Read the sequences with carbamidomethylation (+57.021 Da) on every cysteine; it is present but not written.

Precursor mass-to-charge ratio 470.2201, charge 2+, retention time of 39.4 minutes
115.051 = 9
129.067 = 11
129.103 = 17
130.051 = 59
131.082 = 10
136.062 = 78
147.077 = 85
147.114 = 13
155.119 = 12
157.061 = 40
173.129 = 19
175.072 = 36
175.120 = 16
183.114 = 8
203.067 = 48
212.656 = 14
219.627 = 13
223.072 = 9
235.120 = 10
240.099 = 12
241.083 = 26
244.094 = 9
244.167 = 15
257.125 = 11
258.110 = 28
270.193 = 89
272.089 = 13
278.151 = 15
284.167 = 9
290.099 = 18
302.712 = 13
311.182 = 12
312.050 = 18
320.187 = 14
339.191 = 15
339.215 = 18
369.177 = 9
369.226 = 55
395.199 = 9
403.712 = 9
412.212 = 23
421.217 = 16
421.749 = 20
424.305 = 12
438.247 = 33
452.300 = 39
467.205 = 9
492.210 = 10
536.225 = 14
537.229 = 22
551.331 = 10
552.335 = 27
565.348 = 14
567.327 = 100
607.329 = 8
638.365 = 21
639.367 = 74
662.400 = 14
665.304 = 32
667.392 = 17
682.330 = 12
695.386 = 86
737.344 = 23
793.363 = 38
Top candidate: RIS[Phospho]LDQQ (99%)
Modifications: phosphorylation on S3
Intensity explained: 38%
Bond coverage: 3 of 6
Species: Homo sapiens
Fragment matches:
147.077 y1
270.193 b2
665.304 b5
793.363 b6
129.067 y1-H2O
130.051 y1-NH3
257.125 y2-H2O
258.110 y2-NH3
339.215 b3-H3PO4
452.300 b4-H3PO4
567.327 b5-H3PO4
284.167 b5-H3PO4++
695.386 b6-H3PO4

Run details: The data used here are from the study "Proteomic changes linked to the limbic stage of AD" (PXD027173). Sample from Homo sapiens. Sample conditions: material: brain tissue, perirhinal cortex; clinical group: Alzheimer's disease (Braak stage III-IV); extract: Fe(III)-IMAC phosphopeptide enrichment. The digesting enzyme was trypsin. Data were collected with HCD fragmentation on Q Exactive HF.